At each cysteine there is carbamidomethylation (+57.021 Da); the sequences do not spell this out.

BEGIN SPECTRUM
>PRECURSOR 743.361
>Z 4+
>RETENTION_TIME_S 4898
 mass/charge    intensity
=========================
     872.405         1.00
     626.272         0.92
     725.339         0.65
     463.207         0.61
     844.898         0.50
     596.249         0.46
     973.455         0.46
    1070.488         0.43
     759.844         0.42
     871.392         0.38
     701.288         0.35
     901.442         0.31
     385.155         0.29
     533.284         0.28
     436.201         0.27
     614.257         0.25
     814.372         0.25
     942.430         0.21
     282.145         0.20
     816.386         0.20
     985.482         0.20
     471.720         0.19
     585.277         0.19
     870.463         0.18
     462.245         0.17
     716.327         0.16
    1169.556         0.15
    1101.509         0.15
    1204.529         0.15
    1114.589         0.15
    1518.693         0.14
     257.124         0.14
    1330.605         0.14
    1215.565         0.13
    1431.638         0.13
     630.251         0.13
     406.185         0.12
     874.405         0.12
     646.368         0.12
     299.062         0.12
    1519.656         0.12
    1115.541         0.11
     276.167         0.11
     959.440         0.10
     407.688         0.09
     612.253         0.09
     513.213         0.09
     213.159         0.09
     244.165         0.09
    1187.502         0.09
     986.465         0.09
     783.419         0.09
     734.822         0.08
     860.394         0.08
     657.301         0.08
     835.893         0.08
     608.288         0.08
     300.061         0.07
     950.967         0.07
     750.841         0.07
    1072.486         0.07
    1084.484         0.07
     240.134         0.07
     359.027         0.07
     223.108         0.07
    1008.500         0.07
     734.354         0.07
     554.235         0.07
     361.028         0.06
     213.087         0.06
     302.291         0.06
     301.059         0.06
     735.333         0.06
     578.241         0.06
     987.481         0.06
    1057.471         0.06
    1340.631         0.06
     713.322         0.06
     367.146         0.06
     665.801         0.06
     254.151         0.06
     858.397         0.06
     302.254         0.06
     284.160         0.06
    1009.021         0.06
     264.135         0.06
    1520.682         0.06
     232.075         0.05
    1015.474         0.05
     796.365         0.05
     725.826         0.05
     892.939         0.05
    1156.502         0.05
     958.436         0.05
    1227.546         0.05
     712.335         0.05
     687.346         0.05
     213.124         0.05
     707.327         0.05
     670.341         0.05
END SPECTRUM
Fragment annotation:
- y2, 276.17
- y3, 462.25
- y4, 533.28
- y5, 646.37
- y6, 783.42
- y7, 870.46
- y8, 985.48
- y10, 1215.57
- y10(2+), 608.29
- y11, 1330.61
- y11(2+), 665.80
- y12, 1431.64
- y12(2+), 716.33
- y13, 1518.69
- y13(2+), 759.84
- y14(2+), 816.39
- y15(2+), 844.90
- y16(2+), 901.44
- y17(2+), 950.97
- b5, 630.25
- b6, 701.29
- b7, 814.37
- b7(2+), 407.69
- b8, 871.39
- b8(2+), 436.20
- b9, 942.43
- b9(2+), 471.72
- b10, 1070.49
- b11, 1169.56
- b11(2+), 585.28
- b13(2+), 670.34
- y11-NH3(2+), 657.30
- y12-H2O(2+), 707.33
- y13-H2O(2+), 750.84
- y15-H2O(2+), 835.89
- y16-NH3(2+), 892.94
- b5-H2O, 612.25
- b7-H2O, 796.37
- internal VL, 213.16
- internal GAQ, 257.12
Call: HSEFEALGAQVLGISTDTEDSHLAWTR (99%)
PTMs: none; Calculated mass: 2969.4155 Da; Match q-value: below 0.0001; Neutral mass: 2969.415 Da; Order taken from the database: H1-E5, T18-E19, T26-R27

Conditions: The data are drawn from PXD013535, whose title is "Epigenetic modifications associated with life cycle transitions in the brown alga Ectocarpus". Sample organism: Ectocarpus siliculosus. The study surveys histone post-translational modifications in the brown alga Ectocarpus by mass spectrometry of gel-purified histones. It combines this census with ChIP-seq and RNA-seq of sporophyte and gametophyte generations to relate histone marks to generation-biased gene expression. The deposited runs are identification runs. Experimental condition: strain: Ec32; material: histones from isolated nuclei; extract: acid-extracted histones, SDS-PAGE gel band, protease digest. Proteins were proteolysed with trypsin. Tandem mass spectra were obtained on Q Exactive HF-X by means of HCD fragmentation.